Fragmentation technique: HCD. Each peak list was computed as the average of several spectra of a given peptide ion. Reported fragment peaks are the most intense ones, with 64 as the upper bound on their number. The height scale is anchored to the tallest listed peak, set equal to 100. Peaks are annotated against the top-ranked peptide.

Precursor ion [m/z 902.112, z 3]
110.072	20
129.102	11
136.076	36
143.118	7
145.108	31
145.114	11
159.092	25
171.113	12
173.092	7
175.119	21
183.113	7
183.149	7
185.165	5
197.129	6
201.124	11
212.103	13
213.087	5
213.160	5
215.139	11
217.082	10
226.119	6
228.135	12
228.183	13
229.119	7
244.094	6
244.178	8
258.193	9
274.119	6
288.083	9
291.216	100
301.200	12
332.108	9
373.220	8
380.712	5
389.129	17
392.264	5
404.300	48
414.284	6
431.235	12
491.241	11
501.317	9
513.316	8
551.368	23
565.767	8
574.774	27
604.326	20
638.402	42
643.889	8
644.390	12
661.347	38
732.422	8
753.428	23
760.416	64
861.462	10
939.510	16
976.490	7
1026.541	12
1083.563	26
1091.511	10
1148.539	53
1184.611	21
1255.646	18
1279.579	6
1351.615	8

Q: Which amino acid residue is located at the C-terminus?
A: Lysine (K)

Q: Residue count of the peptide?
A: Length: 23 residues.

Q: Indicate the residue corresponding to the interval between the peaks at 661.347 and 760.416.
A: Measured gap 99.069 versus residue mass 99.068: a match to valine (V).

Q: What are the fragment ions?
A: [(143.118, "LG-CO internal"), (145.108, "intact tag"), (159.092, "immonium W"), (171.113, "LG internal"), (173.092, "AT internal"), (183.113, "VT-H2O internal"), (201.124, "VT internal"), (217.082, "TD internal"), (244.178, "b1"), (274.119, "C[+57.0215]L internal"), (288.083, "DDG internal"), (291.216, "y1"), (332.108, "TDD internal"), (389.129, "TDDG internal"), (404.300, "y2"), (491.241, "b3"), (551.368, "y3"), (604.326, "b4"), (638.402, "y4"), (661.347, "b5"), (732.422, "a6"), (753.428, "y5"), (760.416, "b6"), (861.462, "b7"), (939.510, "y6"), (976.490, "b8"), (1026.541, "y7"), (1083.563, "y8"), (1091.511, "b9"), (1148.539, "b10"), (1184.611, "y9"), (1255.646, "y10"), (1279.579, "b11")]

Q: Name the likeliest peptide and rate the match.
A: [+144.1021]-VSC[+57.0215]LGVTDDGMAVATGSWDSFLK[+144.1021] [99%]

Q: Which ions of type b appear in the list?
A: b1, b3, b4, b5, b6, b7, b8, b9, b10 and b11.